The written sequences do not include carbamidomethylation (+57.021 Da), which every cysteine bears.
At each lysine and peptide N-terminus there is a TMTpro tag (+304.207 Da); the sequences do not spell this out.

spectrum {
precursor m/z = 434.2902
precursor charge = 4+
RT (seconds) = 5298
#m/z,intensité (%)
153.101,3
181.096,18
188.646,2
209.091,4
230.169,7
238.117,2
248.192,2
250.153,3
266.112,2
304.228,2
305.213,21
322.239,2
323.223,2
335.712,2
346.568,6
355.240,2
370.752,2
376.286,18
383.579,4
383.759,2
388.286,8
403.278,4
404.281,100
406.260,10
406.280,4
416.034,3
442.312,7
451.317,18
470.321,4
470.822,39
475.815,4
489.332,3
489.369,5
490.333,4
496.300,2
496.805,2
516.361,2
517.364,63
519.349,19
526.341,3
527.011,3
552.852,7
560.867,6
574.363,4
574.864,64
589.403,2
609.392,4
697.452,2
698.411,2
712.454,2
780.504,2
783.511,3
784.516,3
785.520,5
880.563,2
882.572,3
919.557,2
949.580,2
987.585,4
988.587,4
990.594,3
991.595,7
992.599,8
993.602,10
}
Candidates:
#1 VIPT(-h2o)PGKK, probable
Modified residues: dehydration on T4; Elemental formula: C63[13C]21H143N13[15N]6O18; Error: -3.9 ppm; Share of listed intensity explained: 58%; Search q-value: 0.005; Observed mass: 1733.132 Da
Peaks accounted for:
mz,ion
404.281,b1
517.364,b2
470.822,y3++
305.213,tag ion
519.349,y4++
181.096,int(PT(-h2o))
451.317,y1
376.286,a1
442.312,y2++
560.867,y5++
346.568,y4+++
489.369,a2
609.392,y6++
153.101,int(PT(-h2o)-CO)
697.452,b4
238.117,int(T(-h2o)PG)

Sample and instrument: Conditions of this sample: fraction: 1. The digesting enzyme was trypsin. Note that fragmentation was by HCD.